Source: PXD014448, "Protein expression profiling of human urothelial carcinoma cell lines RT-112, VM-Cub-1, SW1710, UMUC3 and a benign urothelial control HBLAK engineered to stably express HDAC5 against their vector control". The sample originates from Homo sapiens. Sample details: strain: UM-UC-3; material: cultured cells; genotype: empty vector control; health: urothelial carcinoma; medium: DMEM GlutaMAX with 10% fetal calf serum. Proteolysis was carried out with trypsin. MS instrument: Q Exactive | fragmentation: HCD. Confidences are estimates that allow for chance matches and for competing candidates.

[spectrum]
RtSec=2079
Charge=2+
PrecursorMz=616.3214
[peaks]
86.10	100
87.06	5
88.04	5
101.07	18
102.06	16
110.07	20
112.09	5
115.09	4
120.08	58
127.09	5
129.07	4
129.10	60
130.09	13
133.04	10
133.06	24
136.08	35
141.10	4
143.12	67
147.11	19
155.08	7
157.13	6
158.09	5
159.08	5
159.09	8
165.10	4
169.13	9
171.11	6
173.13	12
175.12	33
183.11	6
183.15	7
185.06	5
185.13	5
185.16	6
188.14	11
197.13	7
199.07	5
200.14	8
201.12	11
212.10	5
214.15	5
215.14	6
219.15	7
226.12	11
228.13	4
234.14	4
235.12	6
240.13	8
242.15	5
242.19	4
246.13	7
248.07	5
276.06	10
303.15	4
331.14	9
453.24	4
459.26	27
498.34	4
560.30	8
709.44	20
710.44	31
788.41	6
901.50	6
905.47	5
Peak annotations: y1 = 147.11, y2 = 234.14, y4 = 459.26, y5 = 560.30, y7 = 788.41, y8 = 901.50, b1 = 171.11, b2 = 331.14, y1-H2O = 129.10, y1-NH3 = 130.09, a1 = 143.12, a2 = 303.15, imm L/I = 86.10, imm Q = 101.07, imm E = 102.06, imm C(cam) = 133.04
Peptide: [+57.0215]-LC[+57.0215]IEVTPQSK, more likely than not, 75%